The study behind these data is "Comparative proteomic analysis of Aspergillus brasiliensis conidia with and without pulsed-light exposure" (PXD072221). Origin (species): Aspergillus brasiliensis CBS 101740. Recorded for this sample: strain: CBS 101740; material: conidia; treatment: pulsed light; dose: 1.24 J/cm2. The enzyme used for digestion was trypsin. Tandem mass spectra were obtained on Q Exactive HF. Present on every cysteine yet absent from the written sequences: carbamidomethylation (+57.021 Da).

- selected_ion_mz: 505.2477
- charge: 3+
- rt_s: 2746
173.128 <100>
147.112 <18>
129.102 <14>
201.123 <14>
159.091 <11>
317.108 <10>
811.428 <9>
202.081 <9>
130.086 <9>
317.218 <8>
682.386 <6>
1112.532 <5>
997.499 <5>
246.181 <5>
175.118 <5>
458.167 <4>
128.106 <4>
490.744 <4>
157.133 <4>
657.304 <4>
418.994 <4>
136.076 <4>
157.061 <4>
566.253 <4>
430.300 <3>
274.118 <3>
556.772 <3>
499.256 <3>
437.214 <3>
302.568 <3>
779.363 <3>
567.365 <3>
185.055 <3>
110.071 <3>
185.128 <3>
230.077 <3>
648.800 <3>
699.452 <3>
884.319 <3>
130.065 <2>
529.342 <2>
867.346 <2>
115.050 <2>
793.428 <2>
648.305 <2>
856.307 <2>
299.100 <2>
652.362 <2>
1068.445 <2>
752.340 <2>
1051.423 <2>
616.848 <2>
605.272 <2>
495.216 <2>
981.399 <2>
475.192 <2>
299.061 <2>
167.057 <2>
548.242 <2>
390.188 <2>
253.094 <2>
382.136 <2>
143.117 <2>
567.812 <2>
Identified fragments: 173.128 -> a2; 147.112 -> y1; 129.102 -> y1-H2O; 201.123 -> b2; 159.091 -> imm W; 317.108 -> internal SND; 811.428 -> y7; 202.081 -> internal SN; 130.086 -> y1-NH3; 317.218 -> y3; 682.386 -> y6; 1112.532 -> y9; 997.499 -> y8; 246.181 -> y2; 490.744 -> y8-NH3++; 157.133 -> internal LA-CO; 657.304 -> y11++; 430.300 -> y4; 556.772 -> y9++; 499.256 -> y8++; 437.214 -> internal DHLA; 567.365 -> y5; 110.071 -> imm H; 185.128 -> internal LA; 230.077 -> internal ND; 648.800 -> y11-NH3++; 648.305 -> y11-H2O++; 299.100 -> internal SND-H2O; 605.272 -> y10-NH3++; 495.216 -> internal EDHL; 253.094 -> internal DH; 382.136 -> internal EDH
Proposed peptide: SLSNDWEDHLAVK
Confidence in the match: 0.99
Mods: none
Molecular formula: C66H100N18O23
Monoisotopic mass: 1512.7209 Da
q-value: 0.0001
Protein match: Histidine kinase/HSP90-like ATPase domain-containing protein (ASPBRDRAFT_131464, A0A1L9UCE4)
Observed mass: 1512.721 Da